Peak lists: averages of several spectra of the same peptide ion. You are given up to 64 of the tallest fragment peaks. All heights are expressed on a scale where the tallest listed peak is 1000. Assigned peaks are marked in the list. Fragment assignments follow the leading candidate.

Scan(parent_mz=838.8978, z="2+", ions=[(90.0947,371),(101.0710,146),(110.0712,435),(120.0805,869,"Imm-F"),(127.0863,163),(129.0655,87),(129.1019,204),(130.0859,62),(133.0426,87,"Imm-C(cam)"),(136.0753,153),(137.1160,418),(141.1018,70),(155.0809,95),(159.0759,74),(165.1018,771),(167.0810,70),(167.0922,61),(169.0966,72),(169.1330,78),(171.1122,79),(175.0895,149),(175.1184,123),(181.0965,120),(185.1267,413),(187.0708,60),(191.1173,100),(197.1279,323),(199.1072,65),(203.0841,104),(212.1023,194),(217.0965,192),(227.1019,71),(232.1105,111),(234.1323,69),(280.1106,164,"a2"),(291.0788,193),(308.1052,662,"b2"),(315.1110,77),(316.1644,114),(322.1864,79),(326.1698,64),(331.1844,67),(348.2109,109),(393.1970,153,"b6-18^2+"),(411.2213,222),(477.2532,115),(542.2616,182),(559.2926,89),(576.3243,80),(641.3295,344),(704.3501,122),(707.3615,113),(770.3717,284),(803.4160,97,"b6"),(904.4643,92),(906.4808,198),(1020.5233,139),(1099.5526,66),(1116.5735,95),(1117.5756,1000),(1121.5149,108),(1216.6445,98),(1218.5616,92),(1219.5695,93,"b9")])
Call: FC[Carbamidomethyl]VPNK[Carbamidomethyl]EVM[Carbamidomethyl]PER[Carbamidomethyl], probability 75% / FC[Carbamidomethyl]VPNKE[Carbamidomethyl]VM[Carbamidomethyl]PER[Carbamidomethyl], probability 10% / another sequence or form, probability 15%
Protein: S-ribosylhomocysteine lyase (luxS, P45578)
Protein positions: 40-51

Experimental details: The sample was obtained from Escherichia coli. For these spectra the fragmentation method was HCD.